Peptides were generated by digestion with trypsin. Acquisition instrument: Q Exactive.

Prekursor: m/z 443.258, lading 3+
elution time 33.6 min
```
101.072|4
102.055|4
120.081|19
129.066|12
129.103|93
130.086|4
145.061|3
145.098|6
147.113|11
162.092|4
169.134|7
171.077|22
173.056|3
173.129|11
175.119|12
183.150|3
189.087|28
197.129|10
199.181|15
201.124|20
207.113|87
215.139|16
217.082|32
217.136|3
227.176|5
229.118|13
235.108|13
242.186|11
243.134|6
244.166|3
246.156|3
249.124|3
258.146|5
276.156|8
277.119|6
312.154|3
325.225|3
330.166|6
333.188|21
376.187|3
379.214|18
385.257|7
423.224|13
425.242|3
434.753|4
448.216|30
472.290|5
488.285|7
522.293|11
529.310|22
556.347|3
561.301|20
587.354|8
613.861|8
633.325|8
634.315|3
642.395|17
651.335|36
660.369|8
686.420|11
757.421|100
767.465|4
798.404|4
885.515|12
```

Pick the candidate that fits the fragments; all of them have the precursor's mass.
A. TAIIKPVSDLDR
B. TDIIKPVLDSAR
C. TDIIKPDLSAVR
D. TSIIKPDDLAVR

B, which is TDIIKPVLDSAR. Matched b and y ion counts: 2 for A, 14 for B, 9 for C and 3 for D.

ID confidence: almost certain
Assignments: y7 757.421, b2 217.082, y4 448.216, a2 189.087, y3 333.188, y5 561.301, y7++ 379.214, y1 175.119, y8 885.515, y6 660.369, y11++ 613.861, b3 330.166, y8-NH3++ 434.753, b7 767.465, y10++ 556.347, y2 246.156, b4-H2O 425.242, int(KPV) 325.225, b3-H2O 312.154
Probably mixed in: SFEVFEK, 2+, precursor 443.22. Ions: y1 147.113, b2 235.108, y2 276.156, y3 423.224, y4 522.293, y5 651.335, y6 798.404